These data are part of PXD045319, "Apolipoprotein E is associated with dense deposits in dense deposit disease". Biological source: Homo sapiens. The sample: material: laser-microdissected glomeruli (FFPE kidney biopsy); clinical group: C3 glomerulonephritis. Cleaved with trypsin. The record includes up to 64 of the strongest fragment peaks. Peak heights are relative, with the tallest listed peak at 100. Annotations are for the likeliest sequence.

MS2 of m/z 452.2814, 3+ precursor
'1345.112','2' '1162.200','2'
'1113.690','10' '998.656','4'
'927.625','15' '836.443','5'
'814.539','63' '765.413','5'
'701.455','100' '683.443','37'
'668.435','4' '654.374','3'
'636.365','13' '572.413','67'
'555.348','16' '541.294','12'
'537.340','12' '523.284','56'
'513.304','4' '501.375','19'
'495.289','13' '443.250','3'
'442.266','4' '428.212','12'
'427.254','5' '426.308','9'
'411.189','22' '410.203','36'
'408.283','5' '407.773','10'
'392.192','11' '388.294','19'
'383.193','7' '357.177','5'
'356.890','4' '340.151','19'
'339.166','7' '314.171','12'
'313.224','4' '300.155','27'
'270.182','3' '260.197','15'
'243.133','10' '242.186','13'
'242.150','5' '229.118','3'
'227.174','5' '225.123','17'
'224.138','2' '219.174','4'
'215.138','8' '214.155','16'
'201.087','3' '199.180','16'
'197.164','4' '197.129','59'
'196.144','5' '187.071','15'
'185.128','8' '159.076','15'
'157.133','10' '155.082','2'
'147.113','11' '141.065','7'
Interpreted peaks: [(147.113, "y1+"), (157.133, "AL-CO internal"), (159.076, "DA-CO internal"), (185.128, "AL internal"), (187.071, "DA internal"), (199.180, "LL-CO internal"), (201.087, "EA internal"), (214.155, "a2+"), (215.138, "LE-CO internal"), (224.138, "b2-H2O+"), (225.123, "b2-NH3+"), (227.174, "LL internal"), (229.118, "LD internal"), (242.150, "b2+"), (242.186, "y2-H2O+"), (243.133, "LE internal"), (260.197, "y2+"), (300.155, "LDA internal"), (313.224, "ALK internal"), (314.171, "LEA internal"), (339.166, "b3-H2O+"), (340.151, "b3-NH3+"), (357.177, "b3+"), (388.294, "y3+"), (407.773, "y7++"), (410.203, "b4-H2O+"), (411.189, "b4-NH3+"), (426.308, "ALKL internal"), (427.254, "ALLE internal"), (428.212, "b4+"), (442.266, "EALK internal"), (501.375, "y4+"), (513.304, "a5+"), (523.284, "b5-H2O+"), (541.294, "b5+"), (572.413, "y5+"), (636.365, "b6-H2O+"), (654.374, "b6+"), (683.443, "y6-H2O+"), (701.455, "y6+"), (765.413, "b7-H2O+"), (814.539, "y7+"), (836.443, "b8-H2O+"), (927.625, "y8+"), (998.656, "y9+"), (1113.690, "y10+")]
Sequences that fit: {"QLDALLEALKLK": 0.99}
Modified residues: none | Elemental formula: C62H111N15O18 | Share of listed intensity explained: 83% | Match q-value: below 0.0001 | Taxon: Homo sapiens